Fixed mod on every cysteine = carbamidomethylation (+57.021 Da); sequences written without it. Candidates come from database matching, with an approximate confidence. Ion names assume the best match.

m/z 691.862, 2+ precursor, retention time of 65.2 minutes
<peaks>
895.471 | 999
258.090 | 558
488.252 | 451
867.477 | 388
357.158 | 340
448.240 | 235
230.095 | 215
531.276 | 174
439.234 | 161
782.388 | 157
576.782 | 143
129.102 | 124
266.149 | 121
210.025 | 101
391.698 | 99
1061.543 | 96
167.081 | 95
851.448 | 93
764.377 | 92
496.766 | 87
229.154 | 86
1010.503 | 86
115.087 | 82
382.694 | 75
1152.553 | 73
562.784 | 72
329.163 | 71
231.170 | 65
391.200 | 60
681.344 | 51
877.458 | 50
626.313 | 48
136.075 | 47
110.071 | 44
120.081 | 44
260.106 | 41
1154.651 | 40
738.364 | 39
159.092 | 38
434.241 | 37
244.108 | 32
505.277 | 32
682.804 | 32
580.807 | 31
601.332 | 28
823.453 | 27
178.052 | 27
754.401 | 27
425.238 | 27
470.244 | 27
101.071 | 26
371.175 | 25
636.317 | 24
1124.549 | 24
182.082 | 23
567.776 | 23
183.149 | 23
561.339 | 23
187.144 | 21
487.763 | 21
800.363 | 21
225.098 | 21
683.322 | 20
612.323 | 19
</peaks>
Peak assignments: 110.071 Imm-H, 225.098 b2, 230.095 internal PC-CO, 231.170 y2, 258.090 internal PC, 260.106 internal CV, 357.158 internal PCV, 371.175 internal LPC, 382.694 b8-H2O 2+, 391.200 y3, 391.698 b8 2+, 439.234 b9-H2O 2+, 448.240 b9 2+, 470.244 y4-H2O, 487.763 b10-H2O 2+, 488.252 y4, 496.766 b10 2+, 567.776 b11-H2O 2+, 576.782 b11 2+, 601.332 y5, 626.313 b12 2+, 681.344 b7, 764.377 b8-H2O, 782.388 b8, 867.477 a9, 877.458 b9-H2O, 895.471 b9, 1152.553 b11
Peptide: SHRGATATLPCVL
Confidence: firm
Modifications: only the fixed ones
Formula: C58H99N19O18S
Calculated mass: 1381.7136 Da
Share of listed intensity explained: 71%
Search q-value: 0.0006
Source protein: Hyaluronan and proteoglycan link protein 2 (HAPLN2, Q9GZV7)
Protein's organism: Homo sapiens
Specificity: one end was not made by the enzyme

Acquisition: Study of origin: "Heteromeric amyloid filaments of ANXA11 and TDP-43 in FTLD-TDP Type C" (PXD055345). Taxonomy: Homo sapiens. Recorded for this sample: material: prefrontal cortex, sarkosyl-insoluble filament extract; clinical group: FTLD-TDP type C; extract: sarkosyl-insoluble, chymotrypsin digest; fraction: 4. Proteins were digested with chymotrypsin. The fragmentation method was HCD, and the measurements were made on Q Exactive Plus.